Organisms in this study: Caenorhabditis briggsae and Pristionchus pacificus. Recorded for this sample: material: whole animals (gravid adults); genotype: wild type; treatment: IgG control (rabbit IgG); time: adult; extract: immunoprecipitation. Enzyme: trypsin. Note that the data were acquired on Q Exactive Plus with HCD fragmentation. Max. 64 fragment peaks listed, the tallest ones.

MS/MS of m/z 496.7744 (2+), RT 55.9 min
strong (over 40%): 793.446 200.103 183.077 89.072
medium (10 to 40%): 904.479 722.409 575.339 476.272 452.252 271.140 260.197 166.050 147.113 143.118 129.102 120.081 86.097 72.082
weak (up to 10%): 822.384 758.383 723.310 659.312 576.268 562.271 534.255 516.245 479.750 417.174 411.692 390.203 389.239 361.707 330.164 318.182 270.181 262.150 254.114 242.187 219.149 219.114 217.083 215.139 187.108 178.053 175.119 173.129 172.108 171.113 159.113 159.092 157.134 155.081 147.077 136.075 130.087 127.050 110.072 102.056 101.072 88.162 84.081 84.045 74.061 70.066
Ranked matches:
#1 AQAFVSELK [99%]
Modifications: none; Calculated mass: 991.5338 Da; Intensity explained: 70%; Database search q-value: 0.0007; Order not shown by the fragments: A1-Q2
Matched peaks: 72.082 (imm. V); 84.045 (imm. E-H2O); 84.081 (imm. K-NH3); 86.097 (imm. L/I); 101.072 (imm. Q); 102.056 (imm. E); 120.081 (imm. F); 129.102 (y1-H2O); 130.087 (y1-NH3); 147.113 (y1); 159.113 (internal VS-CO); 172.108 (a2); 183.077 (b2-NH3); 187.108 (internal VS); 200.103 (b2); 217.083 (internal SE); 219.114 (internal AF); 242.187 (y2-H2O); 254.114 (b3-NH3); 260.197 (y2); 271.140 (b3); 318.182 (internal AFV); 330.164 (internal SEL); 361.707 (y6(2+)); 389.239 (y3); 452.252 (y8-H2O(2+)); 476.272 (y4); 575.339 (y5); 722.409 (y6); 793.446 (y7); 904.479 (y8-NH3)